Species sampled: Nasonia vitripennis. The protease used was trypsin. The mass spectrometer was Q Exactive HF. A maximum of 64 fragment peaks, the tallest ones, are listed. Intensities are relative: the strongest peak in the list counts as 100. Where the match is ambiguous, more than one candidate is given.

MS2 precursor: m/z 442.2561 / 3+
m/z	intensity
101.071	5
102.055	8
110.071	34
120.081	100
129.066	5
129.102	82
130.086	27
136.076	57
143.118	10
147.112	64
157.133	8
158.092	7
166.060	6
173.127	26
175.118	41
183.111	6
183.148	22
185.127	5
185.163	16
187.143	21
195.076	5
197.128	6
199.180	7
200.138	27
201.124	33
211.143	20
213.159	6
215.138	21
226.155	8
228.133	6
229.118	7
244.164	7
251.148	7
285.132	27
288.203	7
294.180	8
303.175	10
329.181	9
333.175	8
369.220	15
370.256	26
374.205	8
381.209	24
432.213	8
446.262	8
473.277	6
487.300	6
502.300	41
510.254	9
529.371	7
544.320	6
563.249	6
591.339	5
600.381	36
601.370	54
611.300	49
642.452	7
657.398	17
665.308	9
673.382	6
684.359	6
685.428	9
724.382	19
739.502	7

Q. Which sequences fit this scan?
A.
1) KPLYVLTESFK (prob. 0.99)

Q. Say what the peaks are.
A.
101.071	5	?
102.055	8	immonium E
110.071	34	?
120.081	100	immonium F
129.066	5	?
129.102	82	y1-H2O
130.086	27	y1-NH3
136.076	57	immonium Y
143.118	10	?
147.112	64	y1
157.133	8	?
158.092	7	?
166.060	6	?
173.127	26	?
175.118	41	?
183.111	6	?
183.148	22	?
185.127	5	?
185.163	16	?
187.143	21	?
195.076	5	?
197.128	6	?
199.180	7	?
200.138	27	?
201.124	33	?
211.143	20	?
213.159	6	?
215.138	21	?
226.155	8	b2
228.133	6	?
229.118	7	?
244.164	7	?
251.148	7	?
285.132	27	?
288.203	7	?
294.180	8	y2
303.175	10	?
329.181	9	?
333.175	8	?
369.220	15	?
370.256	26	?
374.205	8	int(PLY)
381.209	24	y3
432.213	8	?
446.262	8	?
473.277	6	int(PLYV)
487.300	6	?
502.300	41	b4
510.254	9	y4
529.371	7	?
544.320	6	?
563.249	6	?
591.339	5	?
600.381	36	?
601.370	54	b5
611.300	49	y5
642.452	7	?
657.398	17	?
665.308	9	?
673.382	6	?
684.359	6	?
685.428	9	?
724.382	19	y6
739.502	7	?